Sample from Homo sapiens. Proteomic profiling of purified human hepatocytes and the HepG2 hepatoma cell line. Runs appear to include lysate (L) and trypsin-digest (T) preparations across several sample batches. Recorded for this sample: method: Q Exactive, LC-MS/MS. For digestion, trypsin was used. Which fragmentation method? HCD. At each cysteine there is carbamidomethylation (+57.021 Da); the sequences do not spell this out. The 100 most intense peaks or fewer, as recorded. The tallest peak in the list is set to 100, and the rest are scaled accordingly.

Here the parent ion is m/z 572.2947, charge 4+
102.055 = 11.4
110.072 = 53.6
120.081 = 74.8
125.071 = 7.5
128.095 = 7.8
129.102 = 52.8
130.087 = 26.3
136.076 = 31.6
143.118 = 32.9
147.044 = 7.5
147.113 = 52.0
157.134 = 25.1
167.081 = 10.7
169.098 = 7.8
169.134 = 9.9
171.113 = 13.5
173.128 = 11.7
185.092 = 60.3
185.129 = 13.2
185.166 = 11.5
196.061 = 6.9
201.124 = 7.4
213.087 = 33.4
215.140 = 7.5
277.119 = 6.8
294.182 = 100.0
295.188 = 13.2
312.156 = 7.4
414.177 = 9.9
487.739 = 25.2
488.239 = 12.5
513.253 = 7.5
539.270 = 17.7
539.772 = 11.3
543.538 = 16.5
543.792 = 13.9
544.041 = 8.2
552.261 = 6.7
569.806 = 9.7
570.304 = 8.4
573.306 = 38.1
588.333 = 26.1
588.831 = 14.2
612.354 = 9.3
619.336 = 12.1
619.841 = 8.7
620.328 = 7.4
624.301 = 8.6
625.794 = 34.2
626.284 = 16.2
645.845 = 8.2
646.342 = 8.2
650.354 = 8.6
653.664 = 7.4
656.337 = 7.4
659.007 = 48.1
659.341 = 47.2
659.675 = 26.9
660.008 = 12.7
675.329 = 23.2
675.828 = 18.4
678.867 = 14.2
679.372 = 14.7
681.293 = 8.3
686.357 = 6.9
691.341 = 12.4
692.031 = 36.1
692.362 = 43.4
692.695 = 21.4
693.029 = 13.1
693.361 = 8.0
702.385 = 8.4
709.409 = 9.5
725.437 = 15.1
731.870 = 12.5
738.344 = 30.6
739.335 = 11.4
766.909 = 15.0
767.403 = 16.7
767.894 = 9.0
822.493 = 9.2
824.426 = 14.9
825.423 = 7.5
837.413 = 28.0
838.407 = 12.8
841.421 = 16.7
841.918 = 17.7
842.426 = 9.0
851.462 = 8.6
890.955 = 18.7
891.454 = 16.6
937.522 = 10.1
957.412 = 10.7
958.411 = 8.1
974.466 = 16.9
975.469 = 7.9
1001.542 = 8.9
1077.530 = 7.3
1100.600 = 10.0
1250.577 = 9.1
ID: DPVSRTPALVFEHVNNTDFK
Posterior probability: 99%
Formula: C102H156N28O32 | Monoisotopic mass: 2285.1440 Da | Intensity explained: 61% | Cleavages seen: 14 of 19 | Precursor neutral mass: 2285.150 Da | Order not fixed by the main ion series: S4-T6, P7-A8, N16-D18
Peak identities: y1 (147.113); y2 (294.182); y5 (624.301); y6 (738.344); y7 (837.413); y8 (974.466); y8²⁺ (487.739); y9²⁺ (552.261); y10 (1250.577); y10²⁺ (625.794); y11²⁺ (675.329); y12²⁺ (731.870); y17³⁺ (659.007); y18³⁺ (692.031); y19⁴⁺ (543.538); b2 (213.087); b3 (312.156); b6 (656.337); b8 (824.426); y1-H2O (129.102); y1-NH3 (130.087); a2 (185.092); internal AL-CO (157.134); internal PA (169.098); internal AL (185.129); internal FE (277.119); internal FEH (414.177); Imm-E (102.055); Imm-H (110.072); Imm-F (120.081); y2 13C (295.188); y8²⁺ 13C (488.239); y19⁴⁺ 13C (543.792); y19⁴⁺ 13C2 (544.041); y17³⁺ 13C (659.341); y17³⁺ 13C2 (659.675); y17³⁺ 13C3 (660.008); y11²⁺ 13C (675.828); y18³⁺ 13C (692.362); y18³⁺ 13C2 (692.695); y18³⁺ 13C3 (693.029); b8 13C (825.423); y8 13C (975.469)